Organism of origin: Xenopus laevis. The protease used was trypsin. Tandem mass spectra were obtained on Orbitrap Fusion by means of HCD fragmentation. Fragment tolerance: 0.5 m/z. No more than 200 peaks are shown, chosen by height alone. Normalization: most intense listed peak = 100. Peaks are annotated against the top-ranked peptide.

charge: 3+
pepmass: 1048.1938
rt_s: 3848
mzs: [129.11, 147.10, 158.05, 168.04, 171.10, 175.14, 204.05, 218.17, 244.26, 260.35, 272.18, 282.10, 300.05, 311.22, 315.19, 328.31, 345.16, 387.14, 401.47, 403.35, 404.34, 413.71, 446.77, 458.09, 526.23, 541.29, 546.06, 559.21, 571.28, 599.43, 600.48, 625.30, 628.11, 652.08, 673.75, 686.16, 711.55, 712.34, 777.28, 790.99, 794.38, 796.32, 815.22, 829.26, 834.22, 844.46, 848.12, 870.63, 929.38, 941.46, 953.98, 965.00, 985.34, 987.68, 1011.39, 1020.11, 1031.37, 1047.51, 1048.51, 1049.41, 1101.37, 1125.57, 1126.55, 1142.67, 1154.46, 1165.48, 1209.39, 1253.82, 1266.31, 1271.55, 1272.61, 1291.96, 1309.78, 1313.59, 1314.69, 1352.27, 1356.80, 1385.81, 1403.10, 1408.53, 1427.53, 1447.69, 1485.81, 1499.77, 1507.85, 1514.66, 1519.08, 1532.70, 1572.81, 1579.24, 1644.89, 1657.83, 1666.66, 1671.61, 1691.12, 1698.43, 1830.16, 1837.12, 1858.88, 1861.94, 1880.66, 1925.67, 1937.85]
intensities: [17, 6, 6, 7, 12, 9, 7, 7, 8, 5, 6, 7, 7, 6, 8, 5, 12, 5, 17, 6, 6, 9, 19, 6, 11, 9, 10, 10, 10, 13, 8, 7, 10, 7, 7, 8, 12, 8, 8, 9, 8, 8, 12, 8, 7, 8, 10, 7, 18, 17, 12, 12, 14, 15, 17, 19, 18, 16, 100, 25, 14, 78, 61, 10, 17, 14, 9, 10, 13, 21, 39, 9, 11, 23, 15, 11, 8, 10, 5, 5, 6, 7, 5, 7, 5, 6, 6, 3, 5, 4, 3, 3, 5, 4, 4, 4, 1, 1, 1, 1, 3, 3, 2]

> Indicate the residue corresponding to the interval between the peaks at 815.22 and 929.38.
Spacing 114.16 -> asparagine (N), residue mass 114.04.

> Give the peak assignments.
158.05,y1-NH3
175.14,y1
345.16,y3
571.28,y5
815.22,b7
829.26,b16^2
844.46,y8
929.38,b8
941.46,y9
1101.37,b22^2
1125.57,y11
1126.55,y11 13C
1271.55,b12
1313.59,y13
1314.69,y13 13C
1485.81,y15
1507.85,y30^2
1572.81,y16
1657.83,b16

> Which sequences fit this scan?
1. KDQNSEINGGVEPTTSTASTPSPSADLLGLR (90%)

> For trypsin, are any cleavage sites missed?
Cleavage did not occur after K1; the total is 1.

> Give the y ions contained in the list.
y1, y3, y5, y8, y9, y11, y13, y15, y16 and y30.

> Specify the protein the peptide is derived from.
AP-2 complex subunit alpha (ap2a1.L, A0A1L8FNQ2), residues 633 to 663.

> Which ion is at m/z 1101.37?
m/z 1101.37 = b22^2; the first 22 residues (KDQNSEINGGVEPTTSTASTPS), charge 2+.